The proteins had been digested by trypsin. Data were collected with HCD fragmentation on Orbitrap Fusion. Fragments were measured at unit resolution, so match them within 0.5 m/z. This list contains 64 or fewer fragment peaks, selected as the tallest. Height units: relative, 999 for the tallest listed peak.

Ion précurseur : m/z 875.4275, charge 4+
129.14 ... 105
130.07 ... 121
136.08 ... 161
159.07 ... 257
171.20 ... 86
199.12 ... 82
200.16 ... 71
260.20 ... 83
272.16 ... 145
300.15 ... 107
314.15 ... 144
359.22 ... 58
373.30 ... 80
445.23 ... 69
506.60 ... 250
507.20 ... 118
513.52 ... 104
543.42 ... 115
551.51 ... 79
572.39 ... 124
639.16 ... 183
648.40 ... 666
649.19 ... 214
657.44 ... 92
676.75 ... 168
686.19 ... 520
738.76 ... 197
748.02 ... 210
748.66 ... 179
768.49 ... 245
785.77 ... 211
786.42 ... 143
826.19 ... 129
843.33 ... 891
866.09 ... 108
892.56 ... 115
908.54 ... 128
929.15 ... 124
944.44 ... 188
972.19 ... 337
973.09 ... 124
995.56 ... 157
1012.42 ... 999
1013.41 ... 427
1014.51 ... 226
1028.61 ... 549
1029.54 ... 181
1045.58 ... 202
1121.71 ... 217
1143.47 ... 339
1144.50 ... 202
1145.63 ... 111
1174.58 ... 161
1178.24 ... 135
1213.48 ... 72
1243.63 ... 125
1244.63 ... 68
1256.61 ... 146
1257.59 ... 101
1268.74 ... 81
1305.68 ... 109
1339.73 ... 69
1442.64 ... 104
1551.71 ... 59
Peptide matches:
- HSEYNPSSTERLHLYQIWIMPEENGITPR picked at isotope +1 (high, 90%)
Modified residues: none
Elemental formula: C155H233N43O48S
Calculated mass: 3496.6834 Da
Share of listed intensity explained: 54%
Measured neutral mass: 3497.681 Da (M+1 peak)
Order taken from the database: H1-L14, Y15-Q16, P21-E22, G25-I26, P28-R29
Interpreted peaks: {"immonium Y": 136.08, "immonium W": 159.07, "y2": 272.16, "y3": 373.30, "y5": 543.42, "b14 3+": 551.51, "y10 2+": 572.39, "b16 3+": 648.40, "y6": 657.44, "b17 3+": 686.19, "y7-H2O": 768.49, "y7": 786.42, "b16 2+": 972.19, "y9-NH3": 995.56, "y9": 1012.42, "y9 iso1": 1013.41, "b17 2+": 1028.61, "b18 2+": 1121.71, "y10": 1143.47, "y10 iso1": 1144.50, "y19-H2O 2+": 1174.58, "b19 2+": 1178.24, "b20 2+": 1243.63, "y11": 1256.61, "y11 iso1": 1257.59, "y12": 1442.64}